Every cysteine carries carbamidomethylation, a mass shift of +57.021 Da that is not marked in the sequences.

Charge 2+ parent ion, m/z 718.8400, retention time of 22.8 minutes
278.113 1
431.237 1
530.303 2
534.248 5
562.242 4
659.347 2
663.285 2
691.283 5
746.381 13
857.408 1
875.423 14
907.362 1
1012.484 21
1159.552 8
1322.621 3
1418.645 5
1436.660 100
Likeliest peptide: GGYFHESEVQGAR (prob. 0.99)
Formula: C62H89N19O21
Calculated mass: 1435.6480 Da
Cleavages seen: 8 of 12
Protein: Type IX secretion system protein PorV domain-containing protein (D1631_08170, A0A3M7LDE2)
Organism: Chryseobacterium nematophagum
Peak assignments: parent at 1436.660, y9 at 1012.484, y8 at 875.423, y7 at 746.381, y10 at 1159.552, a5 at 534.248, b6 at 691.283, b5 at 562.242, y11 at 1322.621, y6 at 659.347, y5 at 530.303, a6 at 663.285, y4 at 431.237, b8 at 907.362, y8-H2O at 857.408, b3 at 278.113

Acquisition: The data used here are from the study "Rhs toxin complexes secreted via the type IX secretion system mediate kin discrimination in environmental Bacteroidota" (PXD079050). The biological source of the sample is Chryseobacterium nematophagum. Recorded for this sample: material: culture supernatant (secreted proteins); genotype: wild type; time: overnight culture; extract: TCA precipitation. The enzyme used for digestion was trypsin. The data come from timsTOF HT.